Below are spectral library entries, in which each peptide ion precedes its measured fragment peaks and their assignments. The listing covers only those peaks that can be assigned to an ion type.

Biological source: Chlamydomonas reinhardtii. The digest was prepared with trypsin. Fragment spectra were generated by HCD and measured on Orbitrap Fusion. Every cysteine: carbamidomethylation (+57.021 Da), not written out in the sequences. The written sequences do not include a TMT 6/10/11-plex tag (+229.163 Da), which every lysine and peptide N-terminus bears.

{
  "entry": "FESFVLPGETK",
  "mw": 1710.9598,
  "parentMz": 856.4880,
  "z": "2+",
  "peak_list": [[120.081, 1, "imm F"], [230.171, 24, "whole tag"], [284.124, 1, "int PGE"], [349.244, 5, "a1"], [376.277, 11, "y1"], [377.238, 10, "b1"], [459.317, 1, "y2-H2O"], [477.325, 14, "y2"], [478.289, 3, "a2"], [506.282, 16, "b2"], [565.317, 2, "a3"], [593.315, 14, "b3"], [663.387, 6, "y4"], [712.390, 9, "a4"], [722.371, 3, "b4-H2O"], [740.382, 32, "b4"], [760.442, 100, "y5"], [811.459, 8, "a5"], [821.439, 1, "b5-H2O"], [839.452, 58, "b5"], [847.488, 9, "precursor-H2O²⁺"], [873.524, 34, "y6"], [924.542, 3, "a6"], [952.537, 62, "b6"], [972.594, 14, "y7"], [1119.663, 7, "y8"], [1206.696, 14, "y9"], [1235.659, 6, "b9"], [1335.738, 7, "y10"]]
}
Assignment confidence: very strong, 99%

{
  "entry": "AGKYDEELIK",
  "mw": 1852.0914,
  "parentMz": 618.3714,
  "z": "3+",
  "peak_list": [[136.075, 5, "imm Y"], [230.171, 52, "whole tag"], [273.211, 5, "a1"], [301.206, 8, "b1"], [376.276, 49, "y1"], [489.361, 19, "y2"], [497.293, 100, "b5²⁺"], [561.813, 24, "b6²⁺"], [602.445, 20, "y3"], [626.336, 32, "b7²⁺"], [682.876, 40, "b8²⁺"], [731.491, 17, "y4"], [739.427, 13, "b9²⁺"], [776.951, 13, "y9²⁺"], [842.515, 6, "y5-H2O"], [860.535, 60, "y5"]]
}
Assignment confidence: very strong, 99%

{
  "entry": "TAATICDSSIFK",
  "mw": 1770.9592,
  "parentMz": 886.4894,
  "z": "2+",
  "peak_list": [[120.080, 3, "imm F"], [230.170, 86, "whole tag"], [276.065, 3, "int CD"], [303.224, 15, "a1"], [331.218, 41, "b1"], [374.262, 13, "a2"], [376.276, 62, "y1"], [384.246, 4, "b2-H2O"], [402.255, 48, "b2"], [445.298, 11, "a3"], [473.292, 64, "b3"], [523.345, 71, "y2"], [546.347, 8, "a4"], [556.329, 10, "b4-H2O"], [574.340, 76, "b4"], [636.432, 20, "y3"], [659.433, 10, "a5"], [669.414, 18, "b5-H2O"], [687.425, 55, "b5"], [723.462, 20, "y4"], [792.481, 3, "y5-H2O"], [810.494, 100, "y5"], [819.461, 4, "a6"], [847.456, 16, "b6"], [877.484, 89, "precursor-H2O²⁺"], [907.511, 5, "y6-H2O"], [908.499, 3, "y6-NH3"], [925.518, 34, "y6"], [962.483, 88, "b7"], [1031.502, 3, "b8-H2O"], [1085.552, 90, "y7"], [1108.548, 7, "a9"], [1118.540, 12, "b9-H2O"], [1136.548, 37, "b9"], [1198.635, 42, "y8"], [1221.639, 7, "a10"], [1231.615, 15, "b10-H2O"], [1249.636, 28, "b10"], [1299.684, 50, "y9"], [1368.712, 3, "a11"], [1370.720, 34, "y10"], [1396.696, 23, "b11"], [1441.762, 26, "y11"]]
}
Assignment confidence: very strong, 99%

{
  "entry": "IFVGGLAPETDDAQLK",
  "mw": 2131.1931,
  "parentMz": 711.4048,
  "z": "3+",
  "peak_list": [[101.071, 2, "imm Q"], [120.081, 3, "imm F"], [169.097, 2, "int AP"], [199.108, 8, "int PE-CO"], [200.103, 2, "int AQ"], [227.102, 16, "int PE"], [230.171, 12, "whole tag"], [310.142, 2, "int PET-H2O"], [315.260, 3, "a1"], [328.150, 6, "int PET"], [332.108, 3, "int TDD"], [343.255, 9, "b1"], [376.276, 61, "y1"], [443.178, 9, "int PETD"], [489.360, 47, "y2"], [490.320, 7, "b2"], [558.205, 20, "int PETDD"], [589.393, 11, "b3"], [600.391, 8, "y3-NH3"], [614.326, 7, "y9-H2O²⁺"], [614.825, 8, "y9-NH3²⁺"], [617.420, 26, "y3"], [623.332, 18, "y9²⁺"], [629.241, 7, "int PETDDA"], [646.422, 6, "b4"], [671.434, 3, "y4-NH3"], [675.437, 2, "a5"], [688.458, 17, "y4"], [703.433, 53, "b5"], [786.448, 2, "y5-NH3"], [788.529, 15, "a6"], [803.482, 18, "y5"], [816.519, 64, "b6"], [887.558, 100, "b7"], [918.506, 14, "y6"], [1002.536, 2, "y7-NH3"], [1019.558, 22, "y7"], [1113.660, 6, "b9"], [1131.589, 3, "y8-NH3"], [1148.594, 5, "y8"], [1227.632, 3, "y9-H2O"], [1228.639, 4, "y9-NH3"], [1245.655, 19, "y9"], [1444.741, 2, "b12"]]
}
Assignment confidence: very strong, 99%